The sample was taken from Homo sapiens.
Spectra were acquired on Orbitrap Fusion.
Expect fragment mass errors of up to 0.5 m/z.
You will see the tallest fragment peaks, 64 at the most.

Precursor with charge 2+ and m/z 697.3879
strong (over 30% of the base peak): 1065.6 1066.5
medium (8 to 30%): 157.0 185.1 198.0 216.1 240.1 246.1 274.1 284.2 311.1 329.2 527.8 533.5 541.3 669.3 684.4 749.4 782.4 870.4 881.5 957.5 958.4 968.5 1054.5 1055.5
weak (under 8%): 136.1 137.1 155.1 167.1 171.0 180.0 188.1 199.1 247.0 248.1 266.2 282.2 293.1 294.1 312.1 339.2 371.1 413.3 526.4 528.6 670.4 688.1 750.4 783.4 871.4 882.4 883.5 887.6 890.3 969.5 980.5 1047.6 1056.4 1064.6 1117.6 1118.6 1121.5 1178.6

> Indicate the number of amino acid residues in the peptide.
The peptide has 13 residues.

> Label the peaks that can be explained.
185.1 -> y1+, 541.3 -> y5+, 669.3 -> y6+, 782.4 -> y7+, 881.5 -> y8+, 968.5 -> y9+, 1065.6 -> y10+, 533.5 -> y10++, 1178.6 -> y11+, 216.1 -> b2+, 329.2 -> b3+, 167.1 -> y1-H2O+, 1047.6 -> y10-H2O+, 198.0 -> b2-H2O+, 311.1 -> b3-H2O+, 1121.5 -> b11-NH3+, 188.1 -> a2+, 670.4 -> y6+ isotope, 783.4 -> y7+ isotope, 882.4 -> y8+ isotope, 969.5 -> y9+ isotope, 1066.5 -> y10+ isotope

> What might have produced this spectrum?
QSIPSVLQGEVAR[Label:13C(6)15N(4)] (confidence 99%)

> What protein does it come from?
Mediator of RNA polymerase II transcription subunit 15 (MED15, Q96RN5), residues 672 to 684.

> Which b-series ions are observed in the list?
b2 and b3.

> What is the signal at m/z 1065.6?
m/z 1065.6, ion y10+, the last 10 residues (PSVLQGEVAR), charge 1+.